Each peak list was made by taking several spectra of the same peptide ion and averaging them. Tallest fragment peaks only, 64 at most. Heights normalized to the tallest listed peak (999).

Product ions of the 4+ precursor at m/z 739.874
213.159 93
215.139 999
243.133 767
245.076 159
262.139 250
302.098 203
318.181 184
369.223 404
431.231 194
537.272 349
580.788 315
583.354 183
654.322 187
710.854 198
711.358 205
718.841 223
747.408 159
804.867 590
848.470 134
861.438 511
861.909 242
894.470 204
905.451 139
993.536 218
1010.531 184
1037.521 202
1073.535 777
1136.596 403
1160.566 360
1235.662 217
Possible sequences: {"LEFGLYKGEVVLGDEFSPDGSRLWDK": "very likely"}
Mods: none
Chemical formula: C136H202N32O42
Share of listed intensity explained: 71%
Backbone bonds with an ion: 11 of 25
Protein match: Phosphoribosylaminoimidazole-succinocarboxamide synthase (purC, P0A7D7)
Position in protein: 178-203
Organism: Escherichia coli
Stretches of unproven order: L1-E2, F3-E9, G13-D14, P18-D19, G20-W24, D25-K26
Annotation: a2 = 215.14; y9 = 1073.54; b2 = 243.13; y14 2+ = 804.87; b10 = 1136.60; y10 = 1160.57; y9 2+ = 537.27; y10 2+ = 580.79; y2 = 262.14; y12 2+ = 718.84; b11 = 1235.66; GDE internal = 302.10; b9 = 1037.52; y7 2+ = 431.23; y11 2+ = 654.32; FGL internal = 318.18; DE internal = 245.08; y24 3+ = 905.45; VL internal = 213.16

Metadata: The sample is from Escherichia coli. The fragments were produced by HCD.